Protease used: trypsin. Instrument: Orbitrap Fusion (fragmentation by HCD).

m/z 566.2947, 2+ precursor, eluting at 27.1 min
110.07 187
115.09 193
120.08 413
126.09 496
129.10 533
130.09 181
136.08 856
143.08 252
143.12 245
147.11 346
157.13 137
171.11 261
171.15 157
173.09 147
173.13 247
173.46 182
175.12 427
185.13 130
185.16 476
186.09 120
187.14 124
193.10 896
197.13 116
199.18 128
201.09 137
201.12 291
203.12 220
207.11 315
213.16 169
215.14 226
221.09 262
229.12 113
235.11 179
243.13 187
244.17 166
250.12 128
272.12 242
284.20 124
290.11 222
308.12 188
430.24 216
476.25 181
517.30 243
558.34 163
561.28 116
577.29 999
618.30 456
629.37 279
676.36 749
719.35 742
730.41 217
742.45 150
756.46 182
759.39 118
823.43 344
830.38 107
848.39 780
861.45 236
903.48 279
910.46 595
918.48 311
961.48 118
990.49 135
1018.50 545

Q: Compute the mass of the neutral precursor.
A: Computed: 1130.575 Da. Method: (m/z − 1.00728) × 2.

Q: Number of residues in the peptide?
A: It contains 11 residues.

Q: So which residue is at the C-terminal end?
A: R, arginine.

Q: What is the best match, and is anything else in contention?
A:
* IGIETGMGPTR (confidence 99%)

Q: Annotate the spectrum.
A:
143.12 a2
171.11 b2
175.12 y1
284.20 b3
430.24 y4
561.28 y5
618.30 y6
719.35 y7
830.38 y8-H2O
848.39 y8
961.48 y9
1018.50 y10
Probably co-isolated: GYSFVTTAER (2+, m/z 565.78): b2 221.09, b3 308.12, y4 476.25, y5 577.29, y6 676.36, y7 823.43, y8 910.46